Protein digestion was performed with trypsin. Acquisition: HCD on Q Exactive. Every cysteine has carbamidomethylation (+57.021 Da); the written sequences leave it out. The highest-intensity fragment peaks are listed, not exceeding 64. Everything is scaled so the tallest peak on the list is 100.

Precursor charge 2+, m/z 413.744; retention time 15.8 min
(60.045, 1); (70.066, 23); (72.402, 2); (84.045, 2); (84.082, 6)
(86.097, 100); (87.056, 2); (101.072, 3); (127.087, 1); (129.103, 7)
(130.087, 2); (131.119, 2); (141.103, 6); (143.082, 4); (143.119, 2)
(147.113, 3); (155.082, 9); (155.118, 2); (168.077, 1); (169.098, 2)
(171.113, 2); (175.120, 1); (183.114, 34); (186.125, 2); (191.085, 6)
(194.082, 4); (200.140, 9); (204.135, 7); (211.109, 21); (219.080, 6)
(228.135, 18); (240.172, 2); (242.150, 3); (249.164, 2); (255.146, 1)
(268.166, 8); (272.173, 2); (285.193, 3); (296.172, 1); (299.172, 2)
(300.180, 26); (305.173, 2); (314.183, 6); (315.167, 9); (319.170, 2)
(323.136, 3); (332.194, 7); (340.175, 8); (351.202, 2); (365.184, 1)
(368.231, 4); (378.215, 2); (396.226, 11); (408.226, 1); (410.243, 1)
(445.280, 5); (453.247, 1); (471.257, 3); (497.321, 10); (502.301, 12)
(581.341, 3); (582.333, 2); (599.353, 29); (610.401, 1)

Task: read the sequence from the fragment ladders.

The neutral mass is 825.473 Da for the 2+ precursor at m/z 413.744.

y fragments, read from the C-terminus, starting with one water and one proton (19.018):
y1 147.113: +128.095 = K
y2 204.135: +57.022 = G
y3 332.194: +128.059 = Q
y4 445.280: +113.086 = L/I
y5 502.301: +57.021 = G
y6 599.353: +97.052 = P
Taking the last y ion from MH+ leaves 227.13 = a gap, perhaps A + R, or L/I + N, or Q + V

These steps get as far as <227.13>PGLQGK, leaving the gaps open. Read L as L or I.

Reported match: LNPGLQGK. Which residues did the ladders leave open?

LN accounts for the 227.13 gap (calc. 227.127).
Peptide mass: 825.471 Da (calculated).

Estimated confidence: 99%
What each peak is:
147.113  y1
204.135  y2
332.194  y3
445.280  y4
502.301  y5
599.353  y6
300.180  y6²⁺
228.135  b2
129.103  y1-H2O
130.087  y1-NH3
186.125  y2-H2O
314.183  y3-H2O
315.167  y3-NH3
582.333  y6-NH3
211.109  b2-NH3
365.184  b4-NH3
200.140  a2
127.087  int(PG-CO)
143.119  int(GL-CO)
155.082  int(PG)
171.113  int(GL)
242.150  int(LQ)
268.166  int(PGL)
299.172  int(GLQ)
396.226  int(PGLQ)
453.247  int(PGLQG)
70.066  immonium P
84.045  immonium Q-NH3
84.082  immonium K-NH3
86.097  immonium L/I
87.056  immonium N
101.072  immonium Q